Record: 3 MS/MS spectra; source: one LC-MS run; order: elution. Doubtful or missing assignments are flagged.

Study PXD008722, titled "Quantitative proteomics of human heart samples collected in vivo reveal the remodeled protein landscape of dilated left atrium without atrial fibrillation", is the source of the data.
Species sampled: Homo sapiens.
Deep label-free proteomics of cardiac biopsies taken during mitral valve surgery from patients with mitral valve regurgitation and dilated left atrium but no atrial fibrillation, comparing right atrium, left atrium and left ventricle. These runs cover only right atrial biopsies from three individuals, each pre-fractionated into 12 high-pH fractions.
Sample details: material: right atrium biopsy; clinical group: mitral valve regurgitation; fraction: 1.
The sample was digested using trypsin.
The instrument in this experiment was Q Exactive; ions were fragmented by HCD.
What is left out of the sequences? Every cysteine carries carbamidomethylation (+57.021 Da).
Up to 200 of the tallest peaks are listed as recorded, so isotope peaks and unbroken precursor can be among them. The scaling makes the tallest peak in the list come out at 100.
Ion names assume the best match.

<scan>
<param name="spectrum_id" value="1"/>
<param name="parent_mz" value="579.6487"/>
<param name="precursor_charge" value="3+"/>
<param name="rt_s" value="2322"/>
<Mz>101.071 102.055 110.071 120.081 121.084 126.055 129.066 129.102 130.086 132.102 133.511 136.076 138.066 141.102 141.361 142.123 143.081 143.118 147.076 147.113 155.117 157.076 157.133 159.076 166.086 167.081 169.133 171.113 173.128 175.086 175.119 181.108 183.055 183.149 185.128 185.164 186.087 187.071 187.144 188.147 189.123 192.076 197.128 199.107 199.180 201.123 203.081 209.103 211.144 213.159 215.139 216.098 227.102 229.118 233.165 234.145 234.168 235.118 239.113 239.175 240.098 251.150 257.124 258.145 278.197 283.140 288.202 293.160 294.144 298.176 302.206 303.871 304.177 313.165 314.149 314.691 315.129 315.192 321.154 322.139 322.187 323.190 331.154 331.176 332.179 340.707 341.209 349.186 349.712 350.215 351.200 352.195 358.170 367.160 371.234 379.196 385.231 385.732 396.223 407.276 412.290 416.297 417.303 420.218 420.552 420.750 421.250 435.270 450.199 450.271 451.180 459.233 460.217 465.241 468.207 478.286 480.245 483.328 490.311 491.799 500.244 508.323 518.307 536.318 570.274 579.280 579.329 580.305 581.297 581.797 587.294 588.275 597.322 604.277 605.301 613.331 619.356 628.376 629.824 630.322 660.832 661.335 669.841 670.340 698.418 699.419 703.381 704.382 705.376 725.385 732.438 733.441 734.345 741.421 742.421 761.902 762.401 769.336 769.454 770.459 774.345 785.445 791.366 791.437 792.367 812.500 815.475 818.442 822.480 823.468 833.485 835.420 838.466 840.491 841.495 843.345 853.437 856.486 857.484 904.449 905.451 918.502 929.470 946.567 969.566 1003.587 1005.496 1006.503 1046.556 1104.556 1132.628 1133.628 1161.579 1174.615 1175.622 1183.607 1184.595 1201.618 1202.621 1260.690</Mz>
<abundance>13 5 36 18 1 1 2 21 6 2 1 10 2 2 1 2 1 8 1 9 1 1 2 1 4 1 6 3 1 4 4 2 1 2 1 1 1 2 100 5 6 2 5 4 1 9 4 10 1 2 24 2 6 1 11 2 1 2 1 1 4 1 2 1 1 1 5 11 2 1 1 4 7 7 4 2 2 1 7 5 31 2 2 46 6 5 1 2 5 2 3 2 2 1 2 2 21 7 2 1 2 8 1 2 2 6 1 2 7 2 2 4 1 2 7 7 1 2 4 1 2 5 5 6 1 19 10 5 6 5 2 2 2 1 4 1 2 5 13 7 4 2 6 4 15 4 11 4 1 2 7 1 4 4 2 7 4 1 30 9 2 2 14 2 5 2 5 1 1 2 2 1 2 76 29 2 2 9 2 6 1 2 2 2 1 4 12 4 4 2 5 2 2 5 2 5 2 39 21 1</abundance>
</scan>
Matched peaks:
147.113: y1
349.186: y2
605.301: y4
734.345: y5
791.366: y6
904.449: y7
1005.496: y8
1104.556: y9
1201.618: y10
669.841: y11++
761.902: y13++
818.442: y14++
215.139: b2
536.318: b5
732.438: b7
833.485: b8
946.567: b9
1003.587: b10
1132.628: b11
1260.690: b12
129.102: y1-H2O
130.086: y1-NH3
331.176: y2-H2O
459.233: y3-H2O
460.217: y3-NH3
587.294: y4-H2O
588.275: y4-NH3
774.345: y6-NH3
1183.607: y10-H2O
1184.595: y10-NH3
660.832: y11-H2O++
197.128: b2-H2O
518.307: b5-H2O
815.475: b8-H2O
187.144: a2
508.323: a5
298.176: internal PVT
315.129: internal GEQ
322.187: internal LAH
435.270: internal LLAH
597.322: internal PVTLGE
101.071: imm. Q
102.055: imm. E
110.071: imm. H
188.147: a2 iso1
323.190: internal LAH iso1
332.179: y2-H2O iso1
661.335: y11-H2O++ iso1
670.340: y11++ iso1
733.441: b7 iso1
762.401: y13++ iso1
792.367: y6 iso1
905.451: y7 iso1
1006.503: y8 iso1
1133.628: b11 iso1
1202.621: y10 iso1
Sequence: TLLAHPVTLGEQQW[Oxidation]K (confidence 0.75)

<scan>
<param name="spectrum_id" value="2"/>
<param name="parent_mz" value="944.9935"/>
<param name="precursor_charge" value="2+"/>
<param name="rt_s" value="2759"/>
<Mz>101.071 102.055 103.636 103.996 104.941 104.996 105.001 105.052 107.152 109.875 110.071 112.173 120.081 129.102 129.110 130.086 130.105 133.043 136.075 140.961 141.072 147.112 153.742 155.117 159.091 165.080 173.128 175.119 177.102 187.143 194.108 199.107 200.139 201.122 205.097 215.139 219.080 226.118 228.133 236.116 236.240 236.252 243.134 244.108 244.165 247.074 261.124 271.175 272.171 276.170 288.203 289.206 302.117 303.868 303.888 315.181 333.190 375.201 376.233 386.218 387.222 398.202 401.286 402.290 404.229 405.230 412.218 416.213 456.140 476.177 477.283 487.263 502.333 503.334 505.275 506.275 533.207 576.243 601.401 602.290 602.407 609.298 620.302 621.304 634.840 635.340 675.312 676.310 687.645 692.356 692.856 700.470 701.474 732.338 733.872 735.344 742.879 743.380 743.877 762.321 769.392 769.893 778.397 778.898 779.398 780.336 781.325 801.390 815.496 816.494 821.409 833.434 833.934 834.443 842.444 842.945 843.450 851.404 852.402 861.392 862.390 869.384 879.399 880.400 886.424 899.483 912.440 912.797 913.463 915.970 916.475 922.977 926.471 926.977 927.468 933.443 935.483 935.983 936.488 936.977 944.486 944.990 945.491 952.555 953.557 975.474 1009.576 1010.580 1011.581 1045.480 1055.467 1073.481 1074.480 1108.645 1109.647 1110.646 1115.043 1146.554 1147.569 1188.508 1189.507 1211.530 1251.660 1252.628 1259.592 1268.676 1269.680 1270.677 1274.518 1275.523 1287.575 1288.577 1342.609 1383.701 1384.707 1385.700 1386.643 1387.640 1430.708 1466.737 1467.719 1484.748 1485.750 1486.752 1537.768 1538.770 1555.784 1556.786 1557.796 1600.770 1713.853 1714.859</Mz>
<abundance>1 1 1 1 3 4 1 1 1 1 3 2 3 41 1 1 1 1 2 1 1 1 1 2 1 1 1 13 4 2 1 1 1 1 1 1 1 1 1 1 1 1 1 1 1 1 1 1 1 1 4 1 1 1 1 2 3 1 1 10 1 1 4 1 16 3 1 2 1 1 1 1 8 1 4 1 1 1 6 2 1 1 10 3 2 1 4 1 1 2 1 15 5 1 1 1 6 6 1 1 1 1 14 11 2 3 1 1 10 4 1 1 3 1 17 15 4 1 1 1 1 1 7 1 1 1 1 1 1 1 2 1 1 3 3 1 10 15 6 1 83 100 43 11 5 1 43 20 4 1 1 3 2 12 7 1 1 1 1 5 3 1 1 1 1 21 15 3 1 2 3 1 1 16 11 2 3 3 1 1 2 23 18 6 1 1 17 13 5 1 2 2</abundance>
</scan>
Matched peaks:
175.119: y1
288.203: y2
401.286: y3
502.333: y4
601.401: y5
700.470: y6
815.496: y7
952.555: y8
1009.576: y9
1108.645: y10
1268.676: y11
634.840: y11++
1383.701: y12
692.356: y12++
1484.748: y13
742.879: y13++
1555.784: y14
778.397: y14++
842.444: y15++
915.970: y16++
205.097: b2
333.190: b3
404.229: b4
505.275: b5
620.302: b6
780.336: b7
879.399: b8
1073.481: b10
1188.508: b11
1287.575: b12
1386.643: b13
1600.770: b15
1713.853: b16
271.175: y2-NH3
1466.737: y13-H2O
1467.719: y13-NH3
733.872: y13-H2O++
1537.768: y14-H2O
1538.770: y14-NH3
769.392: y14-H2O++
833.434: y15-H2O++
833.934: y15-NH3++
315.181: b3-H2O
386.218: b4-H2O
487.263: b5-H2O
602.290: b6-H2O
762.321: b7-H2O
861.392: b8-H2O
1055.467: b10-H2O
735.344: b14-H2O++
177.102: a2
376.233: a4
477.283: a5
851.404: a8
1045.480: a10
935.483: p-H2O++
935.983: p-NH3++
944.486: p++
173.128: internal VT-CO
187.143: internal TL-CO
200.139: internal KA
201.122: internal VT
215.139: internal TL
276.170: internal FK
416.213: internal KATD
476.177: internal TDCV
110.071: imm. H
120.081: imm. F
133.043: imm. C(cam)
289.206: y2 iso1
387.222: b4-H2O iso1
402.290: y3 iso1
405.230: b4 iso1
503.334: y4 iso1
506.275: b5 iso1
602.407: y5 iso1
621.304: b6 iso1
635.340: y11++ iso1
692.856: y12++ iso1
701.474: y6 iso1
743.380: y13++ iso1
743.877: y13++ iso2
769.893: y14-H2O++ iso1
778.898: y14++ iso1
779.398: y14++ iso2
816.494: y7 iso1
834.443: y15-NH3++ iso1
842.945: y15++ iso1
843.450: y15++ iso2
852.402: a8 iso1
862.390: b8-H2O iso1
880.400: b8 iso1
916.475: y16++ iso1
936.488: p-NH3++ iso1
944.990: p++ iso1
945.491: p++ iso2
953.557: y8 iso1
1010.580: y9 iso1
1011.581: y9 iso2
1074.480: b10 iso1
1109.647: y10 iso1
1110.646: y10 iso2
1189.507: b11 iso1
1269.680: y11 iso1
1270.677: y11 iso2
1288.577: b12 iso1
1384.707: y12 iso1
1385.700: y12 iso2
1387.640: b13 iso1
1485.750: y13 iso1
1486.752: y13 iso2
1556.786: y14 iso1
1557.796: y14 iso2
1714.859: b16 iso1
Sequence: GFKATDCVGHDVVTLLR picked at isotope +1 (confidence 0.99)
Mods: only the fixed ones
Calculated monoisotopic mass: 1886.9673 Da

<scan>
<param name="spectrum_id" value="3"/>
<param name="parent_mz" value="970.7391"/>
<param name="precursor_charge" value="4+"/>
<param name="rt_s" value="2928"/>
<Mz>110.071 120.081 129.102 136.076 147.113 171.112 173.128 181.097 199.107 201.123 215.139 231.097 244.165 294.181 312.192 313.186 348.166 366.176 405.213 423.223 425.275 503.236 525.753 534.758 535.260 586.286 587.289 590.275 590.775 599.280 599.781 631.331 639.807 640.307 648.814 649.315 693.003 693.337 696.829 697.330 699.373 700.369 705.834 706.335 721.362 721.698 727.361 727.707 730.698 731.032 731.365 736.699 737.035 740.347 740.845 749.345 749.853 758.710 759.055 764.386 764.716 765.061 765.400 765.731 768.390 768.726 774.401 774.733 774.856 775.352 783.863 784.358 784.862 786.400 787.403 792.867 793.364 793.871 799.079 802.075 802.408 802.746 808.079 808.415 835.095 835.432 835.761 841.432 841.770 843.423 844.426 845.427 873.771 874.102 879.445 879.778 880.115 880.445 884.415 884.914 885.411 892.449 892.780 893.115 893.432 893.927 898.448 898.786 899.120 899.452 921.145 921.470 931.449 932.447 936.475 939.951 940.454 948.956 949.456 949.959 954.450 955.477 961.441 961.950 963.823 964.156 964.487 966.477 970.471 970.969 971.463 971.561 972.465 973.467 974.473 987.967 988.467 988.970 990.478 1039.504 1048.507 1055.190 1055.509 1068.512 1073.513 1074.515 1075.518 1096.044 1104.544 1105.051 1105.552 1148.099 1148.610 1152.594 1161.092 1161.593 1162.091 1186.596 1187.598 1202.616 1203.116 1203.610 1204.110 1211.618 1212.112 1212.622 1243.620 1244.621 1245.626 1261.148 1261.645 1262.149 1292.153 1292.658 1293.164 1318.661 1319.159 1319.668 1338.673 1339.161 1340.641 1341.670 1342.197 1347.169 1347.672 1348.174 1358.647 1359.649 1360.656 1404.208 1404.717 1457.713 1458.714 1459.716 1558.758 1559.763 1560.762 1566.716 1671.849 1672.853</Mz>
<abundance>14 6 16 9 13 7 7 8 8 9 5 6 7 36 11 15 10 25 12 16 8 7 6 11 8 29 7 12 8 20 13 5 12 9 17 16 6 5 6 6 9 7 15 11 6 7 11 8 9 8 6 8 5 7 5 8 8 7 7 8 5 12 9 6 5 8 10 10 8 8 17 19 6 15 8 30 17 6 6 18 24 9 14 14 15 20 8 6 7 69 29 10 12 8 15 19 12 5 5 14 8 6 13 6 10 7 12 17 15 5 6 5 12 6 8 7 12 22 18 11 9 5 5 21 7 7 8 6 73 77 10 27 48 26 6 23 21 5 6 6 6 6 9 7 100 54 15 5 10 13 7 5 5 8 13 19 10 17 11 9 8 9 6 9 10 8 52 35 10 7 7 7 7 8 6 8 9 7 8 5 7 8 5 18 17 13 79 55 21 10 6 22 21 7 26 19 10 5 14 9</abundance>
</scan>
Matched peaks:
147.113: y1
294.181: y2
423.223: y3
586.286: y4
699.373: y5
786.400: y6
843.423: y7
972.465: y8
1073.513: y9
1186.596: y10
1243.620: y11
1358.647: y12
1457.713: y13
1558.758: y14
1671.849: y15
1148.099: y21++
1292.153: y24++
366.176: b3
503.236: b4
631.331: b5
931.449: b7
1068.512: b8
534.758: b8++
599.280: b9++
648.814: b10++
705.834: b11++
749.345: b12++
792.867: b13++
884.914: b15++
590.275: b15+++
948.956: b16++
1104.544: b19++
736.699: b19+++
1161.092: b20++
774.401: b20+++
1211.618: b21++
808.079: b21+++
1261.148: b22++
1318.661: b23++
879.445: b23+++
1347.169: b24++
898.448: b24+++
129.102: y1-H2O
405.213: y3-H2O
768.390: y6-H2O
954.450: y8-H2O
1055.509: y9-H2O
1340.641: y12-H2O
348.166: b3-H2O
727.361: b6-H2O
525.753: b8-H2O++
639.807: b10-H2O++
696.829: b11-H2O++
740.347: b12-H2O++
1566.716: b13-H2O
783.863: b13-H2O++
784.358: b13-NH3++
939.951: b16-H2O++
1096.044: b19-NH3++
1202.616: b21-H2O++
201.123: a2
171.112: internal GL
181.097: internal PT-H2O
199.107: internal PT
215.139: internal TI
231.097: internal TE
312.192: internal PTI
313.186: internal PSK
425.275: internal PTIL
110.071: imm. H
120.081: imm. F
136.076: imm. Y
535.260: b8++ iso1
587.289: y4 iso1
599.781: b9++ iso1
640.307: b10-H2O++ iso1
649.315: b10++ iso1
697.330: b11-H2O++ iso1
706.335: b11++ iso1
737.035: b19+++ iso1
740.845: b12-H2O++ iso1
749.853: b12++ iso1
774.733: b20+++ iso1
784.862: b13-NH3++ iso1
787.403: y6 iso1
793.364: b13++ iso1
793.871: b13++ iso2
808.415: b21+++ iso1
844.426: y7 iso1
845.427: y7 iso2
879.778: b23+++ iso1
880.115: b23+++ iso2
880.445: b23+++ iso3
885.411: b15++ iso1
898.786: b24+++ iso1
899.120: b24+++ iso2
899.452: b24+++ iso3
932.447: b7 iso1
940.454: b16-H2O++ iso1
949.456: b16++ iso1
949.959: b16++ iso2
973.467: y8 iso1
974.473: y8 iso2
1074.515: y9 iso1
1075.518: y9 iso2
1105.051: b19++ iso1
1105.552: b19++ iso2
1148.610: y21++ iso1
1161.593: b20++ iso1
1162.091: b20++ iso2
1187.598: y10 iso1
1203.116: b21-H2O++ iso1
1203.610: b21-H2O++ iso2
1204.110: b21-H2O++ iso3
1212.112: b21++ iso1
1212.622: b21++ iso2
1244.621: y11 iso1
1245.626: y11 iso2
1261.645: b22++ iso1
1262.149: b22++ iso2
1292.658: y24++ iso1
1293.164: y24++ iso2
1319.159: b23++ iso1
1319.668: b23++ iso2
1347.672: b24++ iso1
1348.174: b24++ iso2
1359.649: y12 iso1
1360.656: y12 iso2
1458.714: y13 iso1
1459.716: y13 iso2
1559.763: y14 iso1
1560.762: y14 iso2
1672.853: y15 iso1
Sequence: EVHHKNWHEVNSSPSKPTILTVDGLTEGSLYEFK picked at isotope +1 (confidence 0.99)
Mods: none
Calculated monoisotopic mass: 3877.9275 Da